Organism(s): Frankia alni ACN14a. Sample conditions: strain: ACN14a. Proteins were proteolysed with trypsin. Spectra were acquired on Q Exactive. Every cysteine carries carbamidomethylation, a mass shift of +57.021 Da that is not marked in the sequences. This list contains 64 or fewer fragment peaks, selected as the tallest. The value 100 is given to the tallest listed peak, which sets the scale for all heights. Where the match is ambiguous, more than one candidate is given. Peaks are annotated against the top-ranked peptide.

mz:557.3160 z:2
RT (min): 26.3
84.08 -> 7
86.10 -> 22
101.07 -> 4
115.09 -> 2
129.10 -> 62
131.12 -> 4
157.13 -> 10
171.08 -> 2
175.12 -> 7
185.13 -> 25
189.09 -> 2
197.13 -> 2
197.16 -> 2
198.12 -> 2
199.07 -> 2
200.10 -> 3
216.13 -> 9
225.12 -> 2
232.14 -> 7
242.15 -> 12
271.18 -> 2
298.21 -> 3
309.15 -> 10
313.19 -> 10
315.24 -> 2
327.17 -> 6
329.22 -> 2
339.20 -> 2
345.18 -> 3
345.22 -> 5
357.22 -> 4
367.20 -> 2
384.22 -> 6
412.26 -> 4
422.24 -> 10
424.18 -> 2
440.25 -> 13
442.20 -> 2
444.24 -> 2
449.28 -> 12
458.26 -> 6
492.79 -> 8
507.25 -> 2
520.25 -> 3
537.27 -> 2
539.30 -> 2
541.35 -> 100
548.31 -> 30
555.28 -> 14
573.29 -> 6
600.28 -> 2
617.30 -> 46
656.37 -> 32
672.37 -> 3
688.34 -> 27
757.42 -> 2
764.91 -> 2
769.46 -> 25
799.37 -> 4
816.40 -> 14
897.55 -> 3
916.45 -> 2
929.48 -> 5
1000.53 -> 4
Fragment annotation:
175.12: y1
232.14: y2
345.22: y3
541.35: y5
271.18: y5++
656.37: y6
769.46: y7
897.55: y8
449.28: y8++
492.79: y9++
345.18: b3
458.26: b4
573.29: b5
199.07: b2-H2O
327.17: b3-H2O
440.25: b4-H2O
555.28: b5-H2O
189.09: a2
548.31: prec-H2O++
197.13: int(PV)
198.12: int(SK-H2O)
216.13: int(SK)
329.22: int(SKL)
357.22: int(KLD)
444.24: int(SKLD)
84.08: immonium K-NH3
86.10: immonium L/I
Best hit: ESKLDPVIGR
Chance of being right: 99%
Mods: none | Theoretical neutral mass: 1112.6190 Da | Mass error: -1.4 ppm | Bond coverage: 8 of 9 | Source protein: ATP-dependent protease, Hsp 100, part of multi-chaperone system with DnaK, DnaJ, and GrpE (clpB, Q0RB85)
Apparently also in the isolation window: IALQAPSGSNR (2+), giving b2 185.13, b3 298.21, y5 520.25, y6 617.30, y7 688.34, y8 816.40, y9 929.48